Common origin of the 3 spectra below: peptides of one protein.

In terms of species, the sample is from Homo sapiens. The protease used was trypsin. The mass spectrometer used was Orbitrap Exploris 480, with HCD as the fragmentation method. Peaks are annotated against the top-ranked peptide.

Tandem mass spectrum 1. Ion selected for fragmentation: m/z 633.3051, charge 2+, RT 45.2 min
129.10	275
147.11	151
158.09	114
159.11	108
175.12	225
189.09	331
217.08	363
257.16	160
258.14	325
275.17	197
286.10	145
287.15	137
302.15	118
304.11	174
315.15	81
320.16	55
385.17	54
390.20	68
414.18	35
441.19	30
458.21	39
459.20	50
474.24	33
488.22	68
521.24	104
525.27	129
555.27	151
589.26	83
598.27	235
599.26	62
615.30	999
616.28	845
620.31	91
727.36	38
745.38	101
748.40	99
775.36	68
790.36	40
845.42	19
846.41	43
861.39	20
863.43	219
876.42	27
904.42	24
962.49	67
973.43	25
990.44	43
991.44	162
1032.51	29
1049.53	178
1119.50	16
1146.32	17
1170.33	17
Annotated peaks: 147.11 y1, 275.17 y2, 390.20 y3, 521.24 y4, 620.31 y5, 748.40 y6, 863.43 y7, 962.49 y8, 1049.53 y9, 525.27 y9++, 217.08 b2, 304.11 b3, 745.38 b7, 876.42 b8, 991.44 b9, 1119.50 b10, 129.10 y1-H2O, 257.16 y2-H2O, 258.14 y2-NH3, 302.15 y5-NH3++, 845.42 y7-H2O, 846.41 y7-NH3, 1032.51 y9-NH3, 286.10 b3-H2O, 385.17 b4-H2O, 315.15 b6-NH3++, 727.36 b7-H2O, 973.43 b9-H2O, 189.09 a2, 474.24 DKVM internal
First choice: SESVDKVMDQK
Certainty: high

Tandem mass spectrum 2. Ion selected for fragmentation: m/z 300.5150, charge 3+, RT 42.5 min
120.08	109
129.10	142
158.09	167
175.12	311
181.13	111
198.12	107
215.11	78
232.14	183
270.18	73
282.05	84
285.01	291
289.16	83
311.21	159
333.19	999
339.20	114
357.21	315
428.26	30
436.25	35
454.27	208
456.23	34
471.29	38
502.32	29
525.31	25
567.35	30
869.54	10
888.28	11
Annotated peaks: 175.12 y1, 232.14 y2, 333.19 y3, 357.21 b3, 454.27 b4, 567.35 b5, 158.09 y1-NH3, 215.11 y2-NH3, 428.26 y4-H2O, 525.31 y5-H2O, 339.20 b3-H2O, 436.25 b4-H2O
First choice: KLDPITGR
Certainty: high

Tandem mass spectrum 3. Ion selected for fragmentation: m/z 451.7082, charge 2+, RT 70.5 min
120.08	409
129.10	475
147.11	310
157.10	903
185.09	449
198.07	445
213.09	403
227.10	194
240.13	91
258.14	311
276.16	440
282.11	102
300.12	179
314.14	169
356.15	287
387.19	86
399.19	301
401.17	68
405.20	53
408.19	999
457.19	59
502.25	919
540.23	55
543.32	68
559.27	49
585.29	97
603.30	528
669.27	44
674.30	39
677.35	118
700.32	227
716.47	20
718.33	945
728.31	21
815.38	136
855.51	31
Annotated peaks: 147.11 y1, 276.16 y2, 405.20 y3, 502.25 y4, 603.30 y5, 718.33 y6, 815.38 y7, 408.19 y7++, 185.09 b2, 300.12 b3, 401.17 b4, 129.10 y1-H2O, 258.14 y2-H2O, 387.19 y3-H2O, 585.29 y5-H2O, 700.32 y6-H2O, 399.19 y7-H2O++, 282.11 b3-H2O, 157.10 a2, 213.09 PD internal, 227.10 PE internal, 314.14 PDT internal, 356.15 PEE internal, 457.19 TPEE internal, 540.23 PDTPE internal, 669.27 PDTPEE internal
First choice: SPDTPEEK
Certainty: high

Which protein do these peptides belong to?
Heterogeneous nuclear ribonucleoprotein D0 (HNRNPD, Q14103).

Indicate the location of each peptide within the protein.
KLDPITGR (129-136), SESVDKVMDQK (148-158), SPDTPEEK (190-197).

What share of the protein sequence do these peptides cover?
Sequence coverage is 8% (27 of 355 residues).